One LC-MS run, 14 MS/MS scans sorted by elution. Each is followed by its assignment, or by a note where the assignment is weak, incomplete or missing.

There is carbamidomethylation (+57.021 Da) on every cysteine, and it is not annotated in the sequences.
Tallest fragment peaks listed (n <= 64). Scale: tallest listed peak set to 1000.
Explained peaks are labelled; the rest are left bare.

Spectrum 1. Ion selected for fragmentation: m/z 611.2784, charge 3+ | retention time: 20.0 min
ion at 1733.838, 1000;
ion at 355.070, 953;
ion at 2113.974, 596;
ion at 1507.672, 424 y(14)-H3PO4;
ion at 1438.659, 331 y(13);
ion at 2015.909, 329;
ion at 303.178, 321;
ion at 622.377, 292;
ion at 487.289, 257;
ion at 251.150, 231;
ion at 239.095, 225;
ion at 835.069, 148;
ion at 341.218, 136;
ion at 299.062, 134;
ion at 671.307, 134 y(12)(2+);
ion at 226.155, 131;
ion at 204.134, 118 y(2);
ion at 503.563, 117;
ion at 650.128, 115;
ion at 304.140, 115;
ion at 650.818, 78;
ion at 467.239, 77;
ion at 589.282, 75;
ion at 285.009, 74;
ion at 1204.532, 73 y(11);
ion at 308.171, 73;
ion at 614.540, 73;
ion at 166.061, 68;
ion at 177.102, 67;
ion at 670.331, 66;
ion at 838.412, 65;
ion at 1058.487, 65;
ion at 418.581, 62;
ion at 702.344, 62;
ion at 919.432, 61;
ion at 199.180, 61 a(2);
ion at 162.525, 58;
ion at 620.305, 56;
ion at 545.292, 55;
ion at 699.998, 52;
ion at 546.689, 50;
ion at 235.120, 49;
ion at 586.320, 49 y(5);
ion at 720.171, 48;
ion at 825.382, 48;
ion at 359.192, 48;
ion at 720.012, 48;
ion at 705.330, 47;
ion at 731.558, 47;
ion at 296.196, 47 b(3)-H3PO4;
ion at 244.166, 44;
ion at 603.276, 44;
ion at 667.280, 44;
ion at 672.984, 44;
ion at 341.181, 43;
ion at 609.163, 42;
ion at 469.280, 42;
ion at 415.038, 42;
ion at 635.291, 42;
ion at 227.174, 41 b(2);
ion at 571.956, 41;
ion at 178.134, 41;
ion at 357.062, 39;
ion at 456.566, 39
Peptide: LLS(+79.97)PHSSGEEERPEGK (prob. 90%)
Molecular formula: C73H119N22O31P
Intensity explained: 15%
Backbone bonds with an ion: 6 of 15

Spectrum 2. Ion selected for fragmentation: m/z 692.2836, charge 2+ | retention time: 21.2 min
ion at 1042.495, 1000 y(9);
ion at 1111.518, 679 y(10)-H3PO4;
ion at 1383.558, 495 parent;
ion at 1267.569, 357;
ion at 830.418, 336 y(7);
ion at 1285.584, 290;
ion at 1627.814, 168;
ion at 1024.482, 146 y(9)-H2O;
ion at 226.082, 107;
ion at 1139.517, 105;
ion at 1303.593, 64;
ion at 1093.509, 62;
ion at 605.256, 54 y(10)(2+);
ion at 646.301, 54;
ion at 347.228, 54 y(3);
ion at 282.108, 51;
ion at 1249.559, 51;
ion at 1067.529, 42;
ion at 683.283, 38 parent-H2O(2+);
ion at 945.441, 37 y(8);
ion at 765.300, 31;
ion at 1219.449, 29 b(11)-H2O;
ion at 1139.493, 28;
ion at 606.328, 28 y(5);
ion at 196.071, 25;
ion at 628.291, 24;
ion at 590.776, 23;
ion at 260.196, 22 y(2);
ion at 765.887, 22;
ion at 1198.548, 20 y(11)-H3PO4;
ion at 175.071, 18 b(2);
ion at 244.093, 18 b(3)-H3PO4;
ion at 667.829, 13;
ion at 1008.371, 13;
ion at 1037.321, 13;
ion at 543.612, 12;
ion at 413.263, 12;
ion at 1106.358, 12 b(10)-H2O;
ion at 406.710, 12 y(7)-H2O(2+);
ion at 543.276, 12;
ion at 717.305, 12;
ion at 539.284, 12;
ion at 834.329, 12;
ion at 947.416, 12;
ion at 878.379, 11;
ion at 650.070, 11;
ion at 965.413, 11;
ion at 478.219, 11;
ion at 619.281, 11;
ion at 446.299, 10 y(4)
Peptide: SSS(+79.97)PDHSCVSLK (prob. 98%)
Molecular formula: C52H87N16O24PS
Intensity explained: 64%
Backbone bonds with an ion: 8 of 11

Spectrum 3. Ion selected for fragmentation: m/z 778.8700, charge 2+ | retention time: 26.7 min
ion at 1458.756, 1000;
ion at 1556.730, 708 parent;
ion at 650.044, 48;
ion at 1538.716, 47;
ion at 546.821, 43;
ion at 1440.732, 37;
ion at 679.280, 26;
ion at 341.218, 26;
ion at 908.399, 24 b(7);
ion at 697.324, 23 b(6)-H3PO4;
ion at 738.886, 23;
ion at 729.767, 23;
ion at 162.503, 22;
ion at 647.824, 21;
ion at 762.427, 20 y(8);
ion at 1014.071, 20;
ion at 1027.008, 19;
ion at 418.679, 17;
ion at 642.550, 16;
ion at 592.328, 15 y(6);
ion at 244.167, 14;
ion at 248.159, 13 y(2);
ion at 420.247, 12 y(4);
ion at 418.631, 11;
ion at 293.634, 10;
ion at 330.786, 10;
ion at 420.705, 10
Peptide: RQS(+79.97)VEDIGATATTK (prob. 90%)
Molecular formula: C60H106N19O27P
Intensity explained: 36%
Backbone bonds with an ion: 5 of 13

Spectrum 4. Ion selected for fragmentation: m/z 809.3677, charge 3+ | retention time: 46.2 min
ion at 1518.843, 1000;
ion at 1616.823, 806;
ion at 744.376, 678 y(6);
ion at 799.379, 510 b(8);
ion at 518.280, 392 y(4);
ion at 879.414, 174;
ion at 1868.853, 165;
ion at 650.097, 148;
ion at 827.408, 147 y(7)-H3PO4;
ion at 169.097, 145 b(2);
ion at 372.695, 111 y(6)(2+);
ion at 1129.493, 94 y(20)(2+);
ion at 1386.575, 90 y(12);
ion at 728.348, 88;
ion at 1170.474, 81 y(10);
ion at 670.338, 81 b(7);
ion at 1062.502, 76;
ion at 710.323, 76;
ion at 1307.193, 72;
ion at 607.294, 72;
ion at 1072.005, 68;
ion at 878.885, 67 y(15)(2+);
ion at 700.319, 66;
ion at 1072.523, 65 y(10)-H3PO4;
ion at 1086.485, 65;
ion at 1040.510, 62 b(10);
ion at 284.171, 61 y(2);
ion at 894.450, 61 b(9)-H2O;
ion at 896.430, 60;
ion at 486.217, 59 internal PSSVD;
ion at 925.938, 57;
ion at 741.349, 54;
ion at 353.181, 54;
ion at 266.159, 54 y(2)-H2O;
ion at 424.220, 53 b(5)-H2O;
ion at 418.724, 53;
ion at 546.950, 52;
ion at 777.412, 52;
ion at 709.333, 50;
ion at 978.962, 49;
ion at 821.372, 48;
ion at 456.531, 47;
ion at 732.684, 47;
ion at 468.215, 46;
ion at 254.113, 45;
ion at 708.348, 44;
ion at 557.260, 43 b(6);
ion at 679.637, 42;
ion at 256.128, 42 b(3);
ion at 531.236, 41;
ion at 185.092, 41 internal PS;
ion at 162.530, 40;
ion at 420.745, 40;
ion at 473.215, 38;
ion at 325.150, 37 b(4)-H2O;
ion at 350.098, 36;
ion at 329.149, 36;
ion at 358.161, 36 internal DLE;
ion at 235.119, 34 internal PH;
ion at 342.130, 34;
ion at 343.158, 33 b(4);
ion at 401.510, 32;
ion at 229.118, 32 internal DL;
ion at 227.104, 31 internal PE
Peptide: APSSVDLEIQSEGTST(+79.97)PEPHHK (prob. 95%)
Molecular formula: C99H157N28O41P
Intensity explained: 44%
Backbone bonds with an ion: 11 of 21

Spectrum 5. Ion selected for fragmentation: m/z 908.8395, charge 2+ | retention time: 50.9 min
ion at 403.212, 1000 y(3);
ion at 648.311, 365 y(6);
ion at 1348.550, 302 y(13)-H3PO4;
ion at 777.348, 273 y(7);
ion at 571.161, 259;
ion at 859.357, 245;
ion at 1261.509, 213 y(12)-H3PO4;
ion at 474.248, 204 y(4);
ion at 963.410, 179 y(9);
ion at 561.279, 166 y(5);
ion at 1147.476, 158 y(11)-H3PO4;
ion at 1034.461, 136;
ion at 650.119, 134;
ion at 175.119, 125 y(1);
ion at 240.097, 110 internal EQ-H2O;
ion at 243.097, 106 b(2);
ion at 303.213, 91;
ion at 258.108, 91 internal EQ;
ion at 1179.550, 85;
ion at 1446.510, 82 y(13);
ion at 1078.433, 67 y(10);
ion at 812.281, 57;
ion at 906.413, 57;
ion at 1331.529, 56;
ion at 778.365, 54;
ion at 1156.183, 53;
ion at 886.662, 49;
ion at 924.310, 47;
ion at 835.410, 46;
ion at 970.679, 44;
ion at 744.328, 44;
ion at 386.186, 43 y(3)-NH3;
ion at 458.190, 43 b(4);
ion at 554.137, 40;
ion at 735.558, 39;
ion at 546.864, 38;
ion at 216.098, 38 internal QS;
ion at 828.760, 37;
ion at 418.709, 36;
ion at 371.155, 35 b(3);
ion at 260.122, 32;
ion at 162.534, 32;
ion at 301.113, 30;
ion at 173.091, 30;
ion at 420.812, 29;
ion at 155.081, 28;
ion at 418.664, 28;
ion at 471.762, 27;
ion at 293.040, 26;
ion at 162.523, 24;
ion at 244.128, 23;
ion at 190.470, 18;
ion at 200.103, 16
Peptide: (+42.01)-AEQSNS(+79.97)DGEESSAPMR (prob. 99%)
Molecular formula: C66H106N21O35PS
Intensity explained: 64%
Backbone bonds with an ion: 11 of 15

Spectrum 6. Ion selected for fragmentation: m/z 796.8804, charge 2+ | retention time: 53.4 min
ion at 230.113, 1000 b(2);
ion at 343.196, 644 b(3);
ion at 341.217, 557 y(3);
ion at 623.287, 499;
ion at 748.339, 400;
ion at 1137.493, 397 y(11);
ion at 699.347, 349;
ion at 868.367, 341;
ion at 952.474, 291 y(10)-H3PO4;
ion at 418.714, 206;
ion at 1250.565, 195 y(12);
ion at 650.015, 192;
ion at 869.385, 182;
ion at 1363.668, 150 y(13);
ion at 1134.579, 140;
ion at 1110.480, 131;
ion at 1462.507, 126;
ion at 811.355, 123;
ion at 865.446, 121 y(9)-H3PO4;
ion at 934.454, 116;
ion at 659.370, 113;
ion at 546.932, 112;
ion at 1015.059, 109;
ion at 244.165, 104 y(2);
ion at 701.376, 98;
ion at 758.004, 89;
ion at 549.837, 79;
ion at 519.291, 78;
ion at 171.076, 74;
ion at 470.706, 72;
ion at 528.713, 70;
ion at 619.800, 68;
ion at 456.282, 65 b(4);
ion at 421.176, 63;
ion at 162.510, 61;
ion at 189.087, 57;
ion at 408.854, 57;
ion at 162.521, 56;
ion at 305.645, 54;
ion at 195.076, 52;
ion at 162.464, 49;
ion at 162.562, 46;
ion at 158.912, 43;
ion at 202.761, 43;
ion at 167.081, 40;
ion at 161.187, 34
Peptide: TQILSSS(+79.97)PPSSSPPK (prob. 75%) or TQILSSSPPSSS(+79.97)PPK (prob. 10%)

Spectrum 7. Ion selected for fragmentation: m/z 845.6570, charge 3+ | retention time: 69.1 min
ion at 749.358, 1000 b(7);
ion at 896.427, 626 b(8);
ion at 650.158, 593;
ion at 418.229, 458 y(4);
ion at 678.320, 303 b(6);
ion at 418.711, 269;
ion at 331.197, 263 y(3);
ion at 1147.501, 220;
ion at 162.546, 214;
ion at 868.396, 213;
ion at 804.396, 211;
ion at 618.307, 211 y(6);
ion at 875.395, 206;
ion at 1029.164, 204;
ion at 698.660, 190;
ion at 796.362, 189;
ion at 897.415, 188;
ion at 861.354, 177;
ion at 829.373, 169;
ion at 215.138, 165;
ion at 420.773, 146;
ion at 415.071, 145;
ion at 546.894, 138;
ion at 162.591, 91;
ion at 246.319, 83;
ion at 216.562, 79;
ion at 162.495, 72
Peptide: RTEGYAAFQEDS(+79.97)S(+79.97)ADEAESPSK (prob. 85%)
Molecular formula: C98H149N27O48P2
Intensity explained: 42%
Backbone bonds with an ion: 6 of 21

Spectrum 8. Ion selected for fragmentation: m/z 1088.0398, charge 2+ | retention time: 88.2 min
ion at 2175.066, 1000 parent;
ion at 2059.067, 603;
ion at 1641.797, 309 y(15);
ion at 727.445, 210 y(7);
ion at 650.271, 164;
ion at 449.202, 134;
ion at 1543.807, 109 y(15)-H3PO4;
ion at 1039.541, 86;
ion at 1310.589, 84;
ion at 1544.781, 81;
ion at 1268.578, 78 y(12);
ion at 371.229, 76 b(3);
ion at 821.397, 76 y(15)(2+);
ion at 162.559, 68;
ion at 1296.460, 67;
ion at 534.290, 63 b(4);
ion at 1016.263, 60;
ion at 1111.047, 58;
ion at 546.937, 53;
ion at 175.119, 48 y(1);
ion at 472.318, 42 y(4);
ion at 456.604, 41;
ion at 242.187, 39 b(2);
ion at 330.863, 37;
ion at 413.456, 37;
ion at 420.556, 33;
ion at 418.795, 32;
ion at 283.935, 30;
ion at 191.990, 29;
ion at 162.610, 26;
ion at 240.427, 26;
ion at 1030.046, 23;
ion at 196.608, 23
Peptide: IKEYPLYTEGSS(+79.97)PSAVVVR (prob. 70%) or IKEYPLYTEGS(+79.97)SPSAVVVR (prob. 15%) or IKEYPLYT(+79.97)EGSSPSAVVVR (prob. 5%)

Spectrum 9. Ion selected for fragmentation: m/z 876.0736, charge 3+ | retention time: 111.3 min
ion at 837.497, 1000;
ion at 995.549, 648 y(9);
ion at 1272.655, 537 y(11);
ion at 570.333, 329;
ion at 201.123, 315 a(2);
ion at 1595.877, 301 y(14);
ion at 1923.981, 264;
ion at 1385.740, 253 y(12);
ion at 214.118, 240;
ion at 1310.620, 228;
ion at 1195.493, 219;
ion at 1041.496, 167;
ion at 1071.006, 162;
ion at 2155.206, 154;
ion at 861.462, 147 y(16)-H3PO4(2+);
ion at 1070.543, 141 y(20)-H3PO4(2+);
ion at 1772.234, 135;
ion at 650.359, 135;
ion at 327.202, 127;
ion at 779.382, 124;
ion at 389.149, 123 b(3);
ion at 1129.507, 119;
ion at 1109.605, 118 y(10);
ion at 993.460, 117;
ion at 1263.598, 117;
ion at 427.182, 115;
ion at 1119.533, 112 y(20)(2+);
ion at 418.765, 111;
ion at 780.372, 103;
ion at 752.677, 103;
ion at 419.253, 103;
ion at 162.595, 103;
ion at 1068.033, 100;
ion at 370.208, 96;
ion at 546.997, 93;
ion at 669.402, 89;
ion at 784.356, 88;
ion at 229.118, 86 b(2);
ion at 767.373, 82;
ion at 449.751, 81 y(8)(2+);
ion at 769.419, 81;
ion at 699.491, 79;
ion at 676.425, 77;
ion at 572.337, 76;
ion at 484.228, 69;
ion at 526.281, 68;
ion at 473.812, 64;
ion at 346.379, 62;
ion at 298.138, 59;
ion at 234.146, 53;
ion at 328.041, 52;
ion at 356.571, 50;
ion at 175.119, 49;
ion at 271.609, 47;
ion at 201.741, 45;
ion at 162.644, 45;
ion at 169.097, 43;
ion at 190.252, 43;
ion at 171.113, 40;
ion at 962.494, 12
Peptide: DLCSETTGS(+79.97)PIIYNPHTALSIEK (prob. 85%)
Molecular formula: C110H177N28O42PS
Intensity explained: 33%
Backbone bonds with an ion: 8 of 22

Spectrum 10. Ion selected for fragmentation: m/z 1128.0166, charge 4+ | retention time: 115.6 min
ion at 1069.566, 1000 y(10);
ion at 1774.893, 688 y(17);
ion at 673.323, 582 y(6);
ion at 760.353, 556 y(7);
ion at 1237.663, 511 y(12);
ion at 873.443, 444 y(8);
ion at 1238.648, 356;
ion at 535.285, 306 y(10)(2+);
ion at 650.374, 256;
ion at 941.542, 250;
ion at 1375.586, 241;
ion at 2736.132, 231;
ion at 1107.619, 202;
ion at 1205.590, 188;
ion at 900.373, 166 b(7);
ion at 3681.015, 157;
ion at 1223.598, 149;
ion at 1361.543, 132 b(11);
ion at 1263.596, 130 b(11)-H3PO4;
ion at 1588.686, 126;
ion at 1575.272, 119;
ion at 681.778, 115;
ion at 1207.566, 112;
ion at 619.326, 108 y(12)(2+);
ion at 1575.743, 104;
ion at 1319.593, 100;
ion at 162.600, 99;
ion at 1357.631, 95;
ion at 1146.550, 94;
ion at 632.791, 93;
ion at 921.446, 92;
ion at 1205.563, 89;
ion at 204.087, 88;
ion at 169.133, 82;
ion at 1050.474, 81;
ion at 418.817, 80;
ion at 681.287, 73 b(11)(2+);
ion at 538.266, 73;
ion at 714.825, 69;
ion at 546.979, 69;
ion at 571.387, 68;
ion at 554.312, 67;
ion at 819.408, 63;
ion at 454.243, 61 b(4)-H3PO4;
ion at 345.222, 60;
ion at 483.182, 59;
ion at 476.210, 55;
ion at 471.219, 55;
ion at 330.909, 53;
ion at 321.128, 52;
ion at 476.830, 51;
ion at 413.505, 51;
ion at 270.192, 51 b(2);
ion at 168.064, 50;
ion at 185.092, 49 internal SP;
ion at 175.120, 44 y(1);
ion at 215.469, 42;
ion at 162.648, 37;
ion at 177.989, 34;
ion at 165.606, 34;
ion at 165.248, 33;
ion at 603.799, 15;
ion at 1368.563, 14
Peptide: RLS(+79.97)DSNFM(+15.99)SNLPNGYMSDLQRPDPPQQSPAPVLSPGSQER (prob. 60%) or RLSDS(+79.97)NFM(+15.99)SNLPNGYMSDLQRPDPPQQSPAPVLSPGSQER (prob. 25%) or RLSDSNFM(+15.99)S(+79.97)NLPNGYMSDLQRPDPPQQSPAPVLSPGSQER (prob. 5%)

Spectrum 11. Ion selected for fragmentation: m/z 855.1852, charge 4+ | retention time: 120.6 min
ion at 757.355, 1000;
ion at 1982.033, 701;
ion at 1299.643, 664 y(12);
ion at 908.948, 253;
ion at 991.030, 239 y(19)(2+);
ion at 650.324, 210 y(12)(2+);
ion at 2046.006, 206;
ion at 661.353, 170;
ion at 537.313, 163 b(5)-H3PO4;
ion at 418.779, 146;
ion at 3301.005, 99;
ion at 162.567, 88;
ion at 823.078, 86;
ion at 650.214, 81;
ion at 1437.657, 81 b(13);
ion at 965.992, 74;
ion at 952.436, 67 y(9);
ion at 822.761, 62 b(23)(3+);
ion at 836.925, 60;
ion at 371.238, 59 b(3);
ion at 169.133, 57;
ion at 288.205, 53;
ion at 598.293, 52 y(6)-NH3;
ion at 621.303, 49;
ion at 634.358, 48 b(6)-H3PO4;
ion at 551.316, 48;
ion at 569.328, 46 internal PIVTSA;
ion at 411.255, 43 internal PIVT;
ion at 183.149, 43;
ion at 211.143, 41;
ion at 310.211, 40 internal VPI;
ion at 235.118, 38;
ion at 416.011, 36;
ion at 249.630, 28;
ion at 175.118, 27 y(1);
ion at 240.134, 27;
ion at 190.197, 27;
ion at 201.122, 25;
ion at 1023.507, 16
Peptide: RTLPS(+79.97)PPPDEAPVPIVTSAIPHIYSSPGASQR (prob. 60%)

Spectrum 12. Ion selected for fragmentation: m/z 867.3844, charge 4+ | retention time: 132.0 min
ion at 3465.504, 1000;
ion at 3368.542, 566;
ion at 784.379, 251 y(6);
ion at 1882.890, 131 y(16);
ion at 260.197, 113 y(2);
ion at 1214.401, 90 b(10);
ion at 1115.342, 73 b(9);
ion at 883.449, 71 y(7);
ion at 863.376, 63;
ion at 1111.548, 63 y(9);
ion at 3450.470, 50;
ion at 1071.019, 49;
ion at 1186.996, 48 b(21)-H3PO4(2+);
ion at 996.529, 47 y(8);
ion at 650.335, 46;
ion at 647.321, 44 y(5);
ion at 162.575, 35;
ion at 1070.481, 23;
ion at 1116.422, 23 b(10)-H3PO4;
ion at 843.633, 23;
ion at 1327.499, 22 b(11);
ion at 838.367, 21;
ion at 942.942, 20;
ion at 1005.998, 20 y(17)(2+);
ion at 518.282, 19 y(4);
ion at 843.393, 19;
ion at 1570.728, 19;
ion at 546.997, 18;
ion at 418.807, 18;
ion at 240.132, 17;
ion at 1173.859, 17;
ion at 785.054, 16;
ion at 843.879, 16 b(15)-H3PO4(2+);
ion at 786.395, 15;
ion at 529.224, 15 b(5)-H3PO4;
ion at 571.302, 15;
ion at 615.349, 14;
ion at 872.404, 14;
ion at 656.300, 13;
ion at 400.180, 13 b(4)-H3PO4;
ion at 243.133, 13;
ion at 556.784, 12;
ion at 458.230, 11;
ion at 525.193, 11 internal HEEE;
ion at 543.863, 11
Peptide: KSDS(+79.97)EEEDDVIEKAELEEAEDLVHEEELK (prob. 50%) or KS(+79.97)DSEEEDDVIEKAELEEAEDLVHEEELK (prob. 45%)

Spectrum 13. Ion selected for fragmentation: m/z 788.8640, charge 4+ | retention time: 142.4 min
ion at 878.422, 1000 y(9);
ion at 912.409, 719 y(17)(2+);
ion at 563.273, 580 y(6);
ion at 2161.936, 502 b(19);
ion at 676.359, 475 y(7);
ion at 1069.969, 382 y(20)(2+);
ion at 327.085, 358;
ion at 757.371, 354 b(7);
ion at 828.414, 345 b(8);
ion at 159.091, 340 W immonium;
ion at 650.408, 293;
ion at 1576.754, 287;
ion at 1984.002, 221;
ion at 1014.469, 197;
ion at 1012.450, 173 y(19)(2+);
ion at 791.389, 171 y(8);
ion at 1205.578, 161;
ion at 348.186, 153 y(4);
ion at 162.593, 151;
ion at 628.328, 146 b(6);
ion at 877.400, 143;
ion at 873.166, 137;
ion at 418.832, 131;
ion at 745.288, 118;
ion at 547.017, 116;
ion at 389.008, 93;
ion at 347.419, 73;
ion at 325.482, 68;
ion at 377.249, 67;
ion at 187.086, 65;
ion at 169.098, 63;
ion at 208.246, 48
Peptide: DGKDVLEAWDSLANDCKDELSDLSQGGSK (prob. 90%)
Molecular formula: C130H206N36O53S
Intensity explained: 66%
Backbone bonds with an ion: 12 of 28

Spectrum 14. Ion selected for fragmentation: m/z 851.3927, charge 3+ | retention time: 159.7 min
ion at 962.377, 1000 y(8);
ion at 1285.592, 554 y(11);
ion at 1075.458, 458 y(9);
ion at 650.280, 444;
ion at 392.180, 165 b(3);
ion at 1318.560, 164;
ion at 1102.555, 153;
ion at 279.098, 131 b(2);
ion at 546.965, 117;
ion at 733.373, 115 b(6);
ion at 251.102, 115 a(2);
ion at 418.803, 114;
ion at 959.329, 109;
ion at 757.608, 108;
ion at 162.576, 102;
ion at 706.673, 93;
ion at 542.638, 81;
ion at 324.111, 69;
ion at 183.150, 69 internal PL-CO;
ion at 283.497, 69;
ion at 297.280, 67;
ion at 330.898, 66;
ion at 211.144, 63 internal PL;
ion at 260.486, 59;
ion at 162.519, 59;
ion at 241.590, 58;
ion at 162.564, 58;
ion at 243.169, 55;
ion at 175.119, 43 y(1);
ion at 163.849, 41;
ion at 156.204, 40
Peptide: DYIIEVVGCSMPLIGDQQDEDR (prob. 90%)
Molecular formula: C107H170N28O40S2
Intensity explained: 56%
Backbone bonds with an ion: 7 of 21

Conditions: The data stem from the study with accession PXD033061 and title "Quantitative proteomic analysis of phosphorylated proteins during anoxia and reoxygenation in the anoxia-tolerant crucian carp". Taxonomy: Carassius carassius. The study asks how protein phosphorylation in the brain and liver of the anoxia-tolerant crucian carp changes during anoxia and reoxygenation. Fish were kept 5 days in normoxia, 5 days in anoxia, or 5 days in anoxia followed by 1 day of reoxygenation, and phosphopeptides were quantified label-free. This deposit holds only brain runs. Conditions of this sample: material: brain; extract: phosphopeptides (TiO2 enrichment). Protease for the digest: trypsin. The peptides were measured on Q Exactive.